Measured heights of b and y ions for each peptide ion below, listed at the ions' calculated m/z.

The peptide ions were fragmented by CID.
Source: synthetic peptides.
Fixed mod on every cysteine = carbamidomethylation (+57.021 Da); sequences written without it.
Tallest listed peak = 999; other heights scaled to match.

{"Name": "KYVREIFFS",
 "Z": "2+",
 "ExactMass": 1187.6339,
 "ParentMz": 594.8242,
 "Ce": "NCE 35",
 "msms": [[253.118,80,"y2"],[395.235,20,"b6²⁺"],[400.187,20,"y3"],[468.769,170,"b7²⁺"],[542.303,999,"b8²⁺"],[547.335,30,"b4"],[676.378,30,"b5"],[789.462,200,"b6"],[798.414,50,"y6"],[897.483,120,"y7"],[936.530,270,"b7"],[1060.546,270,"y8"],[1083.599,20,"b8"]]}

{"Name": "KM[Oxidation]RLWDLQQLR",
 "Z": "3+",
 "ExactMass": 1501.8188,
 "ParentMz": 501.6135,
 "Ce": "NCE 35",
 "msms": [[175.119,130,"y1"],[288.203,130,"y2"],[329.206,22,"y5²⁺"],[366.205,43,"b5²⁺"],[416.262,261,"y3"],[423.718,152,"b6²⁺"],[479.759,43,"y7²⁺"],[480.260,999,"b7²⁺"],[536.301,43,"y8²⁺"],[544.320,217,"y4"],[545.323,152,"b4"],[614.352,65,"y9²⁺"],[657.404,304,"y5"],[664.861,43,"b10²⁺"],[687.869,326,"y10²⁺"],[731.402,109,"b5"],[772.431,65,"y6"]]}

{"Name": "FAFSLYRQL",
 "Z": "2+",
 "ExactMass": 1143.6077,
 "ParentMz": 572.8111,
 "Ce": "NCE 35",
 "msms": [[219.113,190,"b2"],[260.160,70,"y2"],[346.708,10,"y5²⁺"],[366.181,160,"b3"],[416.262,310,"y3"],[443.235,30,"b7²⁺"],[453.213,120,"b4"],[463.758,480,"y7²⁺"],[499.277,20,"y8²⁺"],[507.264,529,"b8²⁺"],[566.297,30,"b5"],[579.325,999,"y4"],[692.409,410,"y5"],[729.361,130,"b6"],[779.441,639,"y6"],[885.462,290,"b7"],[926.509,539,"y7"],[997.547,40,"y8"],[1013.520,90,"b8"]]}

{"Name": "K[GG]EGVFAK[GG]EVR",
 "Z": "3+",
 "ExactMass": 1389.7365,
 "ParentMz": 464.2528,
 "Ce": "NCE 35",
 "msms": [[175.119,260,"y1"],[274.187,769,"y2"],[323.188,789,"y4²⁺"],[338.177,30,"b5²⁺"],[358.706,949,"y5²⁺"],[372.188,240,"b2"],[373.695,70,"b6²⁺"],[403.230,999,"y3"],[429.209,50,"b3"],[432.240,909,"y6²⁺"],[481.775,40,"y7²⁺"],[494.764,490,"b7²⁺"],[510.285,340,"y8²⁺"],[528.278,589,"b4"],[559.285,410,"b8²⁺"],[574.807,50,"y9²⁺"],[608.820,370,"b9²⁺"],[645.368,539,"y4"],[675.346,519,"b5"],[716.405,270,"y5"],[746.383,340,"b6"],[863.473,70,"y6"]]}

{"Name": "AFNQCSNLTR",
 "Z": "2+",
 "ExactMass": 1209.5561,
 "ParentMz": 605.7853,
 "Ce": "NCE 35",
 "msms": [[175.119,94,"y1"],[219.113,59,"b2"],[276.167,776,"y2"],[295.666,12,"y5²⁺"],[333.156,82,"b3"],[389.251,400,"y3"],[439.711,59,"y7²⁺"],[461.214,153,"b4"],[496.733,999,"y8²⁺"],[503.294,188,"y4"],[570.267,212,"y9²⁺"],[590.326,388,"y5"],[621.245,94,"b5"],[708.277,59,"b6"],[750.356,552,"y6"],[822.320,94,"b7"],[878.415,306,"y7"],[935.404,129,"b8"],[992.458,259,"y8"],[1036.452,129,"b9"]]}

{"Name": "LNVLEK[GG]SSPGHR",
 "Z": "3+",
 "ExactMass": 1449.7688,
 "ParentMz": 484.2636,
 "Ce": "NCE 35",
 "msms": [[156.593,10,"y2²⁺"],[175.119,30,"y1"],[185.103,20,"y3²⁺"],[228.134,380,"b2"],[233.630,140,"y4²⁺"],[277.146,50,"y5²⁺"],[312.178,20,"y2"],[320.662,30,"y6²⁺"],[327.203,170,"b3"],[369.199,70,"y3"],[406.237,50,"b6²⁺"],[440.287,150,"b4"],[441.731,120,"y7²⁺"],[449.753,30,"b7²⁺"],[466.252,779,"y4"],[493.269,10,"b8²⁺"],[506.252,230,"y8²⁺"],[553.284,90,"y5"],[562.794,719,"y9²⁺"],[569.329,130,"b5"],[570.306,40,"b10²⁺"],[612.328,999,"y10²⁺"],[638.836,30,"b11²⁺"],[640.316,80,"y6"],[669.350,310,"y11²⁺"],[811.467,10,"b6"],[898.499,10,"b7"],[985.531,20,"b8"]]}

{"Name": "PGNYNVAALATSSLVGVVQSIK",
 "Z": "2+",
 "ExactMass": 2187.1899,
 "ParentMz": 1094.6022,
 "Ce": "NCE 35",
 "msms": [[347.229,30,"y3"],[432.188,70,"b4"],[475.287,60,"y4"],[546.231,70,"b5"],[574.356,190,"y5"],[645.299,300,"b6"],[673.424,50,"y6"],[716.336,100,"b7"],[730.446,470,"y7"],[736.938,10,"y15²⁺"],[787.373,160,"b8"],[829.514,220,"y8"],[879.012,10,"y18²⁺"],[900.457,250,"b9"],[942.598,160,"y9"],[971.495,210,"b10"],[1017.565,20,"y20²⁺"],[1029.630,290,"y10"],[1046.076,20,"y21²⁺"],[1072.542,140,"b11"],[1116.662,370,"y11"],[1159.574,60,"b12"],[1217.710,709,"y12"],[1246.606,30,"b13"],[1288.747,999,"y13"],[1359.690,60,"b14"],[1401.831,569,"y14"],[1458.759,240,"b15"],[1472.868,430,"y15"],[1515.780,30,"b16"],[1543.905,679,"y16"],[1614.849,140,"b17"],[1642.974,130,"y17"],[1713.917,90,"b18"],[1757.017,100,"y18"],[1841.976,40,"b19"],[1920.080,10,"y19"]]}

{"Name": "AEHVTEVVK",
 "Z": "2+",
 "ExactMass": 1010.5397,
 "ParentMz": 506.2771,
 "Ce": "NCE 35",
 "msms": [[147.113,10,"y1"],[201.087,20,"b2"],[246.181,20,"y2"],[338.146,110,"b3"],[345.250,40,"y3"],[406.237,999,"y7²⁺"],[433.224,10,"b8²⁺"],[437.214,70,"b4"],[470.759,40,"y8²⁺"],[474.292,30,"y4"],[538.262,20,"b5"],[575.340,190,"y5"],[667.305,30,"b6"],[674.408,220,"y6"],[766.373,60,"b7"],[811.467,110,"y7"],[865.441,80,"b8"]]}

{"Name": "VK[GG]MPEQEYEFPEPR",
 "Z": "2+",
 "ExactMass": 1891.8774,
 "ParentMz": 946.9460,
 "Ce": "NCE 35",
 "msms": [[272.172,60,"y2"],[342.214,120,"b2"],[401.214,10,"y3"],[473.254,420,"b3"],[498.267,270,"y4"],[645.336,320,"y5"],[699.349,30,"b5"],[710.823,30,"y11²⁺"],[774.378,110,"y6"],[776.343,240,"y12²⁺"],[827.408,40,"b6"],[897.412,90,"y13²⁺"],[937.441,90,"y7"],[956.451,20,"b7"],[1066.484,90,"y8"],[1119.514,60,"b8"],[1194.543,60,"y9"],[1248.557,200,"b9"],[1323.585,30,"y10"],[1395.625,240,"b10"],[1420.638,999,"y11"],[1492.678,20,"b11"],[1551.678,460,"y12"],[1621.720,90,"b12"]]}